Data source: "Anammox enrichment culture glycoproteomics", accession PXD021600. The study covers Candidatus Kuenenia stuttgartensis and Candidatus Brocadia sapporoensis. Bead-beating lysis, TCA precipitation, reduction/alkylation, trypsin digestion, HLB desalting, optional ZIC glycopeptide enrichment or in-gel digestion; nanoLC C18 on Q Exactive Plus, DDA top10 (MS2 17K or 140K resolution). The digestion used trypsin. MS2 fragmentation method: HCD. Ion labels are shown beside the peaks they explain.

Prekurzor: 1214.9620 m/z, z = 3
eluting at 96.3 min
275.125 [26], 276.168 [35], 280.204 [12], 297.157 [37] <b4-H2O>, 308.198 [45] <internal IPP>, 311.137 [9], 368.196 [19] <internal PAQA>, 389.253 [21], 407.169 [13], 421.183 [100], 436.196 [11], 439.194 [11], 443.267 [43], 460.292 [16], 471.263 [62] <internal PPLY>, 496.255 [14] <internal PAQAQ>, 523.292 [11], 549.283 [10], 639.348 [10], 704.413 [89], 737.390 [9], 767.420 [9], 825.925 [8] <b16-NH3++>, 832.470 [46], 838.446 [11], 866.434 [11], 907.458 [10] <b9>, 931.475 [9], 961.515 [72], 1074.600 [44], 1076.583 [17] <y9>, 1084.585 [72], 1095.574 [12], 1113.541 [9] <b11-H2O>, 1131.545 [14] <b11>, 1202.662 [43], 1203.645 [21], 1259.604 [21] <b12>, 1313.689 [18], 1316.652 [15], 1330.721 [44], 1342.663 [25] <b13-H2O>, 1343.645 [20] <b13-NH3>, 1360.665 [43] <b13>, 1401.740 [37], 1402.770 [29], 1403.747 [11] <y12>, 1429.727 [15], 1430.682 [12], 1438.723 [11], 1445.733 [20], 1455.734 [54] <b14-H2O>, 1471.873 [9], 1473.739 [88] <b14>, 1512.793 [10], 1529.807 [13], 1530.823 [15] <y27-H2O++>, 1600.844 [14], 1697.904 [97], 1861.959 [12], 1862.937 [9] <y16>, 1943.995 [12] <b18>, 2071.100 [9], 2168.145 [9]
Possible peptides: {"GISGYSQTISHQTIPPLYPAQAQQIEQP(ox)FAISR": "outside chance, 35%"}